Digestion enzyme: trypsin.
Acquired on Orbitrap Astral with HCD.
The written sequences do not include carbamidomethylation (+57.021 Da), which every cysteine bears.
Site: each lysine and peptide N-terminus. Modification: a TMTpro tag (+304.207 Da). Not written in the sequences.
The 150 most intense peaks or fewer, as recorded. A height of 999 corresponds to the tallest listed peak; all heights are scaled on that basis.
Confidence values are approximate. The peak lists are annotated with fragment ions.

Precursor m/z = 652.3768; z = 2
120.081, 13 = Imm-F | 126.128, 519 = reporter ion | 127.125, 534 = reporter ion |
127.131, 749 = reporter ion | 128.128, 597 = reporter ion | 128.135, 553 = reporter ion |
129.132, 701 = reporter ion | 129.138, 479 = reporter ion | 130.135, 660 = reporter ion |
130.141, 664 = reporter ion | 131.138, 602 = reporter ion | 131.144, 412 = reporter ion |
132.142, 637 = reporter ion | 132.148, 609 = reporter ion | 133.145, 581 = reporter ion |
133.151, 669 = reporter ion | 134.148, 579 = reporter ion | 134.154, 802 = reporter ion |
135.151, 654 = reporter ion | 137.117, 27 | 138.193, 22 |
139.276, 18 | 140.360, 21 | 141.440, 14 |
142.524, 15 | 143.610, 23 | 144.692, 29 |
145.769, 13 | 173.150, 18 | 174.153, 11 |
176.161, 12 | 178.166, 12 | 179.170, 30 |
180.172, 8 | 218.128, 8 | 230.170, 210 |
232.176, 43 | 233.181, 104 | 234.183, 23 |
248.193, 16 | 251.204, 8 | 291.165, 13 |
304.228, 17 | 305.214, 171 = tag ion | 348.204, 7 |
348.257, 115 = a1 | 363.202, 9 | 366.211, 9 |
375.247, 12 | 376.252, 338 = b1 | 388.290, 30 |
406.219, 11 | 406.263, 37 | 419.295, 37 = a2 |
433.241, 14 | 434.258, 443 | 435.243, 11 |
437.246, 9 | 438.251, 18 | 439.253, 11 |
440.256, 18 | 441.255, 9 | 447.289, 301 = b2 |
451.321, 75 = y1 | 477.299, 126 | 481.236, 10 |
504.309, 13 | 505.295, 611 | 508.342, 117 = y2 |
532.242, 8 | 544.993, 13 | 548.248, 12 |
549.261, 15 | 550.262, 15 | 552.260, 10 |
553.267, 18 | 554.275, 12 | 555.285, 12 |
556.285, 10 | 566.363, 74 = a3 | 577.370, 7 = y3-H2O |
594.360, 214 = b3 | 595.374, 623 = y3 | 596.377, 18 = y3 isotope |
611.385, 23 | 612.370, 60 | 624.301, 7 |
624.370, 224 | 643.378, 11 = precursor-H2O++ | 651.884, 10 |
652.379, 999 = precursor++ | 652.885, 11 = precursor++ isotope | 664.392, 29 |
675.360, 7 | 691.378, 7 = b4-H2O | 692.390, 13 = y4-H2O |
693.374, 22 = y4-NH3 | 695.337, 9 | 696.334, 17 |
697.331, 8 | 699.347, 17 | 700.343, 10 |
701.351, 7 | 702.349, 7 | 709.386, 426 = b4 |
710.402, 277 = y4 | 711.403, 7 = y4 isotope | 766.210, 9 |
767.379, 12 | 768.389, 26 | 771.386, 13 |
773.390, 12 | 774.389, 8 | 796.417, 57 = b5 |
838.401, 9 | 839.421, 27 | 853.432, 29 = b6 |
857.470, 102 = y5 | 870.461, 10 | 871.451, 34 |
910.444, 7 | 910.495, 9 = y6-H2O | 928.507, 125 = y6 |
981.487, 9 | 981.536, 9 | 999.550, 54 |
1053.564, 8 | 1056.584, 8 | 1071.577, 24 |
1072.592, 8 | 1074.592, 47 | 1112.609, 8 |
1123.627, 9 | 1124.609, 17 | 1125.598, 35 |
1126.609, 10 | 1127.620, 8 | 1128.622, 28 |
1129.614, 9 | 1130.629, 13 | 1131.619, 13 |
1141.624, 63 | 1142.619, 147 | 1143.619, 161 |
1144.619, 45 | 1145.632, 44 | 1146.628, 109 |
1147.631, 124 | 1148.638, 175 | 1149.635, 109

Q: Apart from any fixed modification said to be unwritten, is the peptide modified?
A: Yes, the peptide carries deamidation on N4.

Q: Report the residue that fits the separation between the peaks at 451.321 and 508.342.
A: The gap comes to 57.021. The residue that fits is glycine (G), residue mass 57.021.

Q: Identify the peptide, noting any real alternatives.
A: AAFN(deam)SGK - 99%

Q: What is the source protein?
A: Glyceraldehyde-3-phosphate dehydrogenase (GAPDH, P04406), residues 21 to 27.

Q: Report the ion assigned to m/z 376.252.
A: m/z 376.252 represents b1, namely the first residue (A), charge 1+.